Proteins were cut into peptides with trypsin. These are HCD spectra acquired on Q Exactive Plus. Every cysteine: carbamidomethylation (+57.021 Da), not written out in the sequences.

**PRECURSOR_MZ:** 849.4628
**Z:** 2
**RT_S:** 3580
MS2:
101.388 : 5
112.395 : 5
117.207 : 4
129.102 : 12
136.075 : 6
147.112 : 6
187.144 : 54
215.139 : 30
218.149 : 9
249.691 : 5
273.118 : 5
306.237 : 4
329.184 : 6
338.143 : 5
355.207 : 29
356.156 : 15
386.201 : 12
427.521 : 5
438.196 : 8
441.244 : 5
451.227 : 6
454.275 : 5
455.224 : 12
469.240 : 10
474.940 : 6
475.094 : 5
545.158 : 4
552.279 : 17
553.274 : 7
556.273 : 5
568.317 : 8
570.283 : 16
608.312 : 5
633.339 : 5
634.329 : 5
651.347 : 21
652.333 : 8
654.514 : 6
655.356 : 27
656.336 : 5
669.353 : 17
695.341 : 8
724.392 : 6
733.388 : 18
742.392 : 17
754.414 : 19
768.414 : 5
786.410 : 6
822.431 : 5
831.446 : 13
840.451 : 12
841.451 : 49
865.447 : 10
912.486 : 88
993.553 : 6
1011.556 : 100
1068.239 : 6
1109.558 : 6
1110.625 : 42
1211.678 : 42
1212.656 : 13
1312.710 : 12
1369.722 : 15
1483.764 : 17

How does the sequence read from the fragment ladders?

The 2+ precursor at m/z 849.4628 corresponds to a neutral mass of 1696.911 Da.

y series, C-terminal end first, starting from the mass of water plus a proton (19.018):
y1 147.112: +128.094 = K
y2 218.149: +71.037 = A
y3 355.207: +137.058 = H
y4 454.275: +99.068 = V
y5 568.317: +114.042 = N
y6 655.356: +87.039 = S
y7 754.414: +99.058 = V
y8 841.451: +87.037 = S
y9 912.486: +71.035 = A
y10 1011.556: +99.070 = V
y11 1110.625: +99.069 = V
y12 1211.678: +101.053 = T
y13 1312.710: +101.032 = T
y14 1369.722: +57.012 = G
y15 1483.764: +114.042 = N
The whole peptide (MH+) lies 214.15 above the last y ion, matching unidentified residues

b fragments, read from the N-terminus, starting with one proton (1.007):
b2 215.139: +214.132 = a mass that would fit L/I + T
b3 329.184: +114.045 = N
b4 386.201: +57.017 = G

Together the steps give [214.132]NGTTVVASVSNVHAK, with each open stretch written as its mass.

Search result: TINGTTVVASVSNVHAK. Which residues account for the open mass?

The gap of 214.132 is TI, calculated 214.132.
The peptide's calculated mass is 1696.911 Da.

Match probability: 99%
Assigned peaks: 129.10 (y1-H2O); 147.11 (y1); 187.14 (a2); 215.14 (b2); 218.15 (y2); 273.12 (internal NGT); 329.18 (b3); 355.21 (y3); 386.20 (b4); 454.28 (y4); 469.24 (b5-H2O); 568.32 (y5); 570.28 (b6-H2O); 655.36 (y6); 669.35 (b7-H2O); 733.39 (y15-H2O++); 742.39 (y15++); 754.41 (y7); 768.41 (b8-H2O); 840.45 (p-H2O++); 841.45 (y8); 912.49 (y9); 993.55 (y10-H2O); 1011.56 (y10); 1110.63 (y11); 1211.68 (y12); 1312.71 (y13); 1369.72 (y14); 1483.76 (y15)